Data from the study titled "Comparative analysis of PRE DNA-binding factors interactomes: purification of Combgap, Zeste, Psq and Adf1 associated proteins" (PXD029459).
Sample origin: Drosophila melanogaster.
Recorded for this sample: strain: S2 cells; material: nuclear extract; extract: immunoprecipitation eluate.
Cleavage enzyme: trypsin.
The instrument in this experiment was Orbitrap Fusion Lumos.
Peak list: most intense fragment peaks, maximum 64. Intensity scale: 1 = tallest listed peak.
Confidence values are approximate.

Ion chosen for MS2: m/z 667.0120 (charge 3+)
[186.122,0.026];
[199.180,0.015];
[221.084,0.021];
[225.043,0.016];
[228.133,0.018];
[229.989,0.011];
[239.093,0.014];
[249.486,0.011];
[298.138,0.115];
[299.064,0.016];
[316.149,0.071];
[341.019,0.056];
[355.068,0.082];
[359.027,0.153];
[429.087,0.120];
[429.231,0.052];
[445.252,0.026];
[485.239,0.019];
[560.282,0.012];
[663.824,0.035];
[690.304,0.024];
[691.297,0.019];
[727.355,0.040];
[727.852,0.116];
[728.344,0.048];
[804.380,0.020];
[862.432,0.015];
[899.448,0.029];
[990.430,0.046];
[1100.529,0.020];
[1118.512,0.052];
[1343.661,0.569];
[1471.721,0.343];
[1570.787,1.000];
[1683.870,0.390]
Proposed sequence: DSLIVQPTAANSELDNRR (90%)
Mods: none; Monoisotopic mass: 1998.0130 Da; Share of listed intensity explained: 76%; Cleavages seen: 5 of 17; Precursor neutral mass: 1998.014 Da; Order not shown by the fragments: D1-L3, P7-L14, D15-R18
Peak assignments:
228.133 int VQ
298.138 b3-H2O
316.149 b3
429.231 b4
560.282 y4
663.824 y12-NH3++
727.355 y13-H2O++
727.852 y13-NH3++
1343.661 y12
1471.721 y13
1570.787 y14
1683.870 y15